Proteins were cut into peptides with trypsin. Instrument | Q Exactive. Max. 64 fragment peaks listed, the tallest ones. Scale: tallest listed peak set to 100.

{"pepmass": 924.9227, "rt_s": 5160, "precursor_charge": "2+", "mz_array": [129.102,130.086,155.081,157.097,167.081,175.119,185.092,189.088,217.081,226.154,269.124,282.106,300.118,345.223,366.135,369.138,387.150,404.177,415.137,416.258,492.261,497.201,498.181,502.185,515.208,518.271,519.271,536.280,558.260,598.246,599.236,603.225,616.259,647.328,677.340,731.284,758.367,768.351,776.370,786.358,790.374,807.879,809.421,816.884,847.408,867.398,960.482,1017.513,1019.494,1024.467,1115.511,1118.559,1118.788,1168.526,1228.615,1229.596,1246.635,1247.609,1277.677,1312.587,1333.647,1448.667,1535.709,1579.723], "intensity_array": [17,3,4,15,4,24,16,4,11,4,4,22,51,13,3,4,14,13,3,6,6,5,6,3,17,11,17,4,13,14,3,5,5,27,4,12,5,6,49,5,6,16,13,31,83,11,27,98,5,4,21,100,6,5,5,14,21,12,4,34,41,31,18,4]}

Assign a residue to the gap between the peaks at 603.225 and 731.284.
Between the peaks lies a gap of 128.059, matching glutamine (Q), for which the residue mass is 128.059.

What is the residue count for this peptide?
Its length is 18 residues.

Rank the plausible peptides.
TDPSDSQTGLAEQCAGIR
Probability: 99%

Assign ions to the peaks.
y1 at 175.119, y3 at 345.223, y4 at 416.258, y5 at 519.271, y6 at 647.328, y7 at 776.370, y8 at 847.408, y9 at 960.482, y10 at 1017.513, y11 at 1118.559, y13 at 1333.647, y14 at 1448.667, y15 at 1535.709, y15^2 at 768.351, y16^2 at 816.884, b2 at 217.081, b6 at 603.225, b7 at 731.284, y7-18 at 758.367, y12-18 at 1228.615, y12-17 at 1229.596, y16-18^2 at 807.879, b5-18 at 498.181, a2 at 189.088, internal PS-28 at 157.097, internal PS-18 at 167.081, internal PS at 185.092, internal DPS-18 at 282.106, internal DPS at 300.118, internal PSDS at 387.150, internal PSDSQ at 515.208, internal PSDSQT at 616.259

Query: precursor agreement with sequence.
Calculation gives m/z 924.9233, hence an error of -0.6 ppm.